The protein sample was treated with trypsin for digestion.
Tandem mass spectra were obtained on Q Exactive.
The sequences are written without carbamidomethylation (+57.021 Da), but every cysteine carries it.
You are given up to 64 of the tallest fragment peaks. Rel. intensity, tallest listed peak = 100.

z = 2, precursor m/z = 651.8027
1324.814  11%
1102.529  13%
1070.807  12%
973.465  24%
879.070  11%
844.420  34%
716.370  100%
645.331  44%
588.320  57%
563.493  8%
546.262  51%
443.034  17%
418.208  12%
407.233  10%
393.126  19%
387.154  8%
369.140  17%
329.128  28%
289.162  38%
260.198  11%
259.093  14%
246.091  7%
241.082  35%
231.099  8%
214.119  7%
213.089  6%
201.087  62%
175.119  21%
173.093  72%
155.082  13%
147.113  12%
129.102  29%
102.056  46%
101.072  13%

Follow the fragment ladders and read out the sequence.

The precursor, m/z 651.8027 with charge state 2+, has neutral mass 1301.591 Da.

Starting from water plus a proton (19.018), the y series reads from the C-terminus:
y1 175.119: +156.101 = R
y2 289.162: +114.043 = N
y3 418.208: +129.046 = E
y4 546.262: +128.054 = Q
y5 645.331: +99.069 = V
y6 716.370: +71.039 = A
y7 844.420: +128.050 = Q
y8 973.465: +129.045 = E
The gap from the last y ion to the whole peptide (MH+) is 329.13, which corresponds to a gap, left open

Together the steps give [gap 329.13]EQAVQENR, with each open stretch written as its mass.

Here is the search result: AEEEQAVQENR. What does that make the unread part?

AEE accounts for the 329.13 gap (calc. 329.122).
Whole peptide: calculated 1301.585 Da, measured 1301.591.

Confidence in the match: secure, 99%
Matched peaks: 716.370: y6, 173.093: a2, 201.087: b2, 546.262: y4, 102.056: immonium E, 645.331: y5, 289.162: y2, 241.082: internal-EE-H2O, 844.420: y7, 973.465: y8, 175.119: y1, 369.140: internal-EEQ-H2O, 259.093: internal-EE, 101.072: immonium Q, 418.208: y3, 231.099: internal-EE-CO, 387.154: internal-EEQ